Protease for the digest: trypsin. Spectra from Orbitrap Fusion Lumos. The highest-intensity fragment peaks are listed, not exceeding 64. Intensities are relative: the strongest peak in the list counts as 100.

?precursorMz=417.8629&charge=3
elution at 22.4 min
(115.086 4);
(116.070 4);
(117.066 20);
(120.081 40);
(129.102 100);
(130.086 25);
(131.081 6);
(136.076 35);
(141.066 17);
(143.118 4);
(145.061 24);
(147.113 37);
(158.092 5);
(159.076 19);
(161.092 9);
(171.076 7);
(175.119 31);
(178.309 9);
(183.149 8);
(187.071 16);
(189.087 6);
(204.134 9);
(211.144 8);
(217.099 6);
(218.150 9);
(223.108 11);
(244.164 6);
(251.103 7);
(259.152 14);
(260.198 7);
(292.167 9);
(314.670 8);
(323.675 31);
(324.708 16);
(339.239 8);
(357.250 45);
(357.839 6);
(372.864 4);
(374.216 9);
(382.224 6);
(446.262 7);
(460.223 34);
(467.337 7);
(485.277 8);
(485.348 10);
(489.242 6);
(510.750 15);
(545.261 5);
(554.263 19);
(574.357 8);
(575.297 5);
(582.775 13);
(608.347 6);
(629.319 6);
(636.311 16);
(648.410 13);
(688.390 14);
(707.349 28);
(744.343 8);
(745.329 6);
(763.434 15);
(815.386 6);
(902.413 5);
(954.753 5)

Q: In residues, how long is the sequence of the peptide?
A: It contains 11 residues.

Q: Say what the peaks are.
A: 175.12 (y1 +R) | 259.15 (y3(2+) +WR) | 323.68 (y4(2+) +E) | 460.22 (y7(2+) +SAD) | 510.75 (y8(2+) +T) | 554.26 (y9(2+) +S) | 582.78 (y10(2+) +G) | 145.06 (b2 +SG) | 158.09 (y1-17) | 629.32 (y4-17) | 314.67 (y4-18(2+)) | 744.34 (y5-17) | 815.39 (y6-17) | 902.41 (y7-17) | 545.26 (y9-18(2+)) | 117.07 (a2)

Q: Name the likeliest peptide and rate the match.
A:
1. SGSTSADEWRR (very strong, 99%)